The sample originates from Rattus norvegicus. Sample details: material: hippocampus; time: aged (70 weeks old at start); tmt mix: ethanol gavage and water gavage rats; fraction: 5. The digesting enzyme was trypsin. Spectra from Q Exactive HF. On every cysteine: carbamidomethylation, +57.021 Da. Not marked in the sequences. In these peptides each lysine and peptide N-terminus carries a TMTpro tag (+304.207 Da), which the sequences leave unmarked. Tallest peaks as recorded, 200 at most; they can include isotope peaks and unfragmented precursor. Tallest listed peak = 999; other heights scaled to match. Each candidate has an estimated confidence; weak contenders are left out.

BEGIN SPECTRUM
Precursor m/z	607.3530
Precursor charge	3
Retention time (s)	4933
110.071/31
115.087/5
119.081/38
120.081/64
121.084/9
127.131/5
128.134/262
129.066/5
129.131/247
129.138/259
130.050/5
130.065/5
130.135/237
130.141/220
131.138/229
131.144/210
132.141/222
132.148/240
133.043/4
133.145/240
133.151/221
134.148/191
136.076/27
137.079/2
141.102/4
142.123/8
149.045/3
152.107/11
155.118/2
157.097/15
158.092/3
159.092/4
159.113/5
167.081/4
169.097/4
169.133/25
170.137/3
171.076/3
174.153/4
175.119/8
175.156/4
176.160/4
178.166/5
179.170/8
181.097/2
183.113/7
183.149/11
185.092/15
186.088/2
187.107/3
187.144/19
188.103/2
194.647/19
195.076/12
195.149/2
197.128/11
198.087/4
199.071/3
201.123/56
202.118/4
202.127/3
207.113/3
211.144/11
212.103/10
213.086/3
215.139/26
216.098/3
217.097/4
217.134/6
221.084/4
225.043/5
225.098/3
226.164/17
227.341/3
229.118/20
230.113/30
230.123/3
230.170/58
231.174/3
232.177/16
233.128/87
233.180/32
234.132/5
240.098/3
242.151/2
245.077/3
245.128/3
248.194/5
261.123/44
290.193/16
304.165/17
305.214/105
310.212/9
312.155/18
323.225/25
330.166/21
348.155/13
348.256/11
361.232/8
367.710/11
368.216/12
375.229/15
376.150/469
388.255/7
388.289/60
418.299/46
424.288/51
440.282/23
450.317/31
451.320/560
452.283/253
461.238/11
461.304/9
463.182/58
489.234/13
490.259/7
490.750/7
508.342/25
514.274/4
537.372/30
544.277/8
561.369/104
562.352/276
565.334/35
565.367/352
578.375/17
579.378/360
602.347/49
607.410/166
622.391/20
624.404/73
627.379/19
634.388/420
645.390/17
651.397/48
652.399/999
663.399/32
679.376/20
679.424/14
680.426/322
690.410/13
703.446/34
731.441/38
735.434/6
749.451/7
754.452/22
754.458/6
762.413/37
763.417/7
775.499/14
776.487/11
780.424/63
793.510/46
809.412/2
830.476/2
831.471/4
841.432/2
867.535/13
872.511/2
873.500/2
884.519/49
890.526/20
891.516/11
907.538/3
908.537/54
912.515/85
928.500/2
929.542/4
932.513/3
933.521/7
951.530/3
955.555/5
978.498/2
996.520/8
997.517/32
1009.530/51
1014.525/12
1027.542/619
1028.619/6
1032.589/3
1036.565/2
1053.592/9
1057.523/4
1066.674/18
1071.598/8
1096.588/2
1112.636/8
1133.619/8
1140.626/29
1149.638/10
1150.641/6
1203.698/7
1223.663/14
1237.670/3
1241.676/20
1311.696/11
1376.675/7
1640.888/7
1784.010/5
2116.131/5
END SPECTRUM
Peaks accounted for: y1+ = 451.320 | y1++ = 226.164 | y2+ = 579.378 | y2++ = 290.193 | y3+ = 680.426 | y4+ = 793.510 | y5+ = 908.537 | y6+ = 1071.598 | b1+ = 452.283 | b2+ = 565.367 | b3+ = 652.399 | b4+ = 749.451 | b5+ = 912.515 | b6+ = 1027.542 | b7+ = 1140.626 | b8+ = 1241.676 | y2-H2O+ = 561.369 | y2-NH3+ = 562.352 | y3-NH3+ = 663.399 | y4-H2O+ = 775.499 | y4-NH3+ = 776.487 | y4-H2O++ = 388.255 | y5-H2O+ = 890.526 | y5-NH3+ = 891.516 | y6-H2O+ = 1053.592 | y8-H2O+ = 1237.670 | b3-H2O+ = 634.388 | b4-H2O+ = 731.441 | b6-H2O+ = 1009.530 | b8-H2O+ = 1223.663 | a1+ = 424.288 | a2+ = 537.372 | a3+ = 624.404 | a5+ = 884.519 | a7+ = 1112.636 | internal SP-CO = 157.097 | internal SP-H2O = 167.081 | internal LS-H2O = 183.113 | internal SP = 185.092 | internal LT-CO = 187.144 | internal LT-H2O = 197.128 | internal LS = 201.123 | internal TQ-CO = 202.118 | internal TQ-H2O = 212.103 | internal LT = 215.139 | internal DL = 229.118 | internal TQ = 230.113 | internal PY-CO = 233.128 | internal PY = 261.123 | internal DLT-H2O = 312.155 | internal DLT = 330.166 | internal SPY = 348.155 | internal PYD = 376.150 | internal LSPY = 461.238 | internal SPYD = 463.182 | internal PYDL = 489.234 | imm(F) = 120.081 | imm(Y) = 136.076 | whole tag = 305.214 | reporter = 127.131 | reporter = 128.134 | reporter = 129.131 | reporter = 129.138 | reporter = 130.135 | reporter = 130.141 | reporter = 131.138 | reporter = 131.144 | reporter = 132.141 | reporter = 132.148 | reporter = 133.145 | reporter = 133.151 | reporter = 134.148 | imm(F) iso1 = 121.084 | imm(Y) iso1 = 137.079 | internal LS iso1 = 202.127 | internal DL iso1 = 230.123 | internal PY-CO iso1 = 234.132
Top hit: FLSPYDLTQK
Chance of being right: 99%
Alternatives: none in contention
Chemical formula: C73[13C]14H136N14[15N]4O23 | Matched intensity: 85% | Source protein: Large ribosomal subunit protein uL16m (Mrpl16, Q5M818) | Protein positions: 229-238 | Order not shown by the fragments: none